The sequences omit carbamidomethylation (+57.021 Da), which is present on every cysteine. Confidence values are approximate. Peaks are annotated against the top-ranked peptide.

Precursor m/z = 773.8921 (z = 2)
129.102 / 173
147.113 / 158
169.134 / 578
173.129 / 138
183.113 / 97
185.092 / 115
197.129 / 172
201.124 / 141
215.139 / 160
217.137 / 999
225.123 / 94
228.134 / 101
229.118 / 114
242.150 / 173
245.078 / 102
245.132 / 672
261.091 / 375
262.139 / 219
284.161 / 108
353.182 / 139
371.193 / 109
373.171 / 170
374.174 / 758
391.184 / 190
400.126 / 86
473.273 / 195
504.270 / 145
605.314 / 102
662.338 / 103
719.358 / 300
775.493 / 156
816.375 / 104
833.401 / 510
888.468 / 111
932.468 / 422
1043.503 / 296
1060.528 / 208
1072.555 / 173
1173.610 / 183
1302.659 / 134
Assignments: y1 147.113, y2 262.139, y3 391.184, y4 504.270, y5 605.314, y6 662.338, y7 719.358, y8 833.401, y9 932.468, y10 1060.528, y11 1173.610, y12 1302.659, b2 245.132, b3 374.174, y1-H2O 129.102, y3-H2O 373.171, y8-NH3 816.375, a2 217.137, internal TI-H2O 197.129, internal TI 215.139, internal QV 228.134, internal IQ 242.150, internal ED 245.078, internal ME 261.091, internal EIQ-H2O 353.182, internal EIQ 371.193
Sequence: IMEIQVNGGTIEDK
Match confidence: 99%
Molecular formula: C65H111N17O24S | Intensity explained: 74% | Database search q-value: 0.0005 | Precursor neutral mass: 1545.770 Da

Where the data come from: The study covers Spodoptera frugiperda and Trichoplusia ni. Recorded for this sample: strain: Sf21; material: cells; extract: tryptic peptides, high pH reversed-phase prefractionated; method: MaxQuant Andromeda peak list, HCD FTMS. The proteins underwent trypsin digestion. Charge deconvolution was applied to those fragments whose charge was readable.